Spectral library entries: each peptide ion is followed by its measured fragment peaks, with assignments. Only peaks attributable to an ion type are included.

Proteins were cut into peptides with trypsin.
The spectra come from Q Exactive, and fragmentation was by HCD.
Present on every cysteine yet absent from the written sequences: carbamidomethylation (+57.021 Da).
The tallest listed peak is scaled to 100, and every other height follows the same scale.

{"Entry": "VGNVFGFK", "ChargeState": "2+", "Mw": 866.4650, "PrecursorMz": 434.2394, "mass": [72.081, 84.081, 87.056, 120.081, 129.102, 130.086, 147.113, 157.097, 172.072, 271.140, 294.180, 351.202, 498.270, 597.340, 711.381, 751.376, 768.402], "y": [100, 7, 6, 54, 25, 4, 8, 12, 2, 8, 3, 8, 12, 4, 6, 3, 19], "ion": ["immonium V", "immonium K-17", "immonium N", "immonium F", "a2", "y1-17", "y1", "b2", "int GN", "b3", "y2", "y3", "y4", "y5", "y6", "y7-17", "y7"]}
Assignment confidence: very high, 99%